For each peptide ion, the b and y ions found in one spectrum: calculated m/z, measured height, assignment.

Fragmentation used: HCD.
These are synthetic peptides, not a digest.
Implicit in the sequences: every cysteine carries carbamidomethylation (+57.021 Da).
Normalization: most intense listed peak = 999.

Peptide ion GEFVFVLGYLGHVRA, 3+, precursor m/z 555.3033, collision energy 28
616.35|999 <y11++>
493.28|460 <y9++>
334.14|390 <b3+>
872.47|370 <y8+>
665.89|350 <y12++>
187.07|310 <b2+>
542.82|310 <y10++>
985.56|300 <y9+>
739.42|250 <y13++>
436.74|230 <y8++>
539.30|230 <y5+>
652.39|160 <y6+>
815.45|130 <y7+>
408.23|70 <y7++>
1084.63|70 <y10+>
246.16|50 <y2+>
433.21|50 <b4+>
326.70|40 <y6++>

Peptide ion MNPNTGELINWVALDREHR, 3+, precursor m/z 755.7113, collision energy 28
1010.52|999 <y17++>
904.97|479 <y15++>
854.45|453 <y14++>
962.00|293 <y16++>
246.09|280 <b2+>
761.42|186 <y12++>
704.88|133 <y11++>
312.18|107 <y2+>
648.33|107 <y10++>
175.12|80 <y1+>
825.94|80 <y13++>
299.16|53 <y4++>
597.32|53 <y4+>
896.47|40 <y7+>
1067.54|40 <y18++>

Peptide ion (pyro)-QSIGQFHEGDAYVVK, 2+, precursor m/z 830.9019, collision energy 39
147.11|999 <y1+>
1082.45|899 <b10+>
246.18|749 <y2+>
1153.49|729 <b11+>
369.18|480 <b4+>
781.36|430 <b7+>
910.41|380 <b8+>
312.16|350 <b3+>
497.24|330 <b5+>
1316.55|260 <b12+>
644.30|200 <b6+>
345.25|160 <y3+>
967.43|110 <b9+>
579.35|90 <y5+>
880.44|80 <y8+>
1017.50|80 <y9+>
751.40|70 <y7+>
508.31|60 <y4+>
509.25|50 <y9++>
1415.62|50 <b13+>
199.07|20 <b2+>
1164.57|20 <y10+>

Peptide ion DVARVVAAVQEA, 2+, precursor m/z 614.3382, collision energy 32
782.45|999 <b8+>
881.52|819 <b9+>
1009.58|400 <b10+>
711.41|280 <b7+>
640.38|180 <b6+>
391.73|160 <b8++>
347.16|110 <y3+>
356.21|90 <b7++>
219.10|80 <y2+>
541.31|60 <b5+>
441.26|50 <b9++>
442.24|40 <b4+>
569.81|40 <b11++>
215.10|20 <b2+>
446.22|20 <y4+>
1013.57|20 <y10+>
320.69|10 <b6++>

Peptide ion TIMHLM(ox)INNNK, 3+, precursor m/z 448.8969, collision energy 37
489.24|999 <y4+>
375.20|818 <y3+>
261.16|787 <y2+>
147.11|726 <y1+>
602.33|666 <y5+>
500.26|636 <y8++>
862.45|605 <y7+>
215.14|454 <b2+>
749.36|424 <y6+>
483.24|242 <b4+>
596.32|121 <b5+>
743.36|121 <b6+>
565.78|61 <y9++>
999.50|61 <y8+>

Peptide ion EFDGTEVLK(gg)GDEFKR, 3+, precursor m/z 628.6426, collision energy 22
804.40|999 <y13++>
746.89|470 <y12++>
667.86|460 <y10++>
553.80|250 <y8++>
603.34|230 <y9++>
718.38|200 <y11++>
497.26|190 <y7++>
277.12|100 <b2+>
376.19|90 <y6++>
751.37|90 <y6+>
877.94|70 <y14++>
175.12|30 <y1+>
392.15|20 <b3+>
579.32|20 <y4+>
694.35|20 <y5+>
993.51|20 <y7+>
290.17|10 <y4++>
450.28|10 <y3+>
778.33|10 <b7+>

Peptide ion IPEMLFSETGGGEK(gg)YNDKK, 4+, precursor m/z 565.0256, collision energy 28
655.82|999 <y11++>
605.30|949 <y10++>
584.31|350 <b5+>
576.79|320 <y9++>
763.86|300 <y13++>
471.23|250 <b4+>
731.38|200 <b6+>
720.34|170 <y12++>
275.21|160 <y2+>
548.28|130 <y8++>
437.55|110 <y11+++>
147.11|100 <y1+>
947.45|90 <b8+>
818.41|70 <b7+>
504.28|60 <y4+>
667.34|60 <y5+>
211.14|50 <b2+>
340.19|40 <b3+>
837.39|40 <y14++>
909.48|40 <y6+>
455.24|30 <y6++>

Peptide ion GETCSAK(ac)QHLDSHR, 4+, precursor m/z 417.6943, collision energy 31
531.78|999 <y8++>
610.81|749 <y10++>
514.24|719 <y4+>
567.29|679 <y9++>
187.07|669 <b2+>
627.32|579 <y5+>
175.12|569 <y1+>
399.21|549 <y3+>
764.38|490 <y6+>
382.69|360 <y6++>
200.11|270 <y3++>
312.18|230 <y2+>
892.44|220 <y7+>
690.83|200 <y11++>
378.53|180 <y9+++>
446.72|90 <y7++>
354.85|70 <y8+++>
156.59|60 <y2++>
288.12|50 <b3+>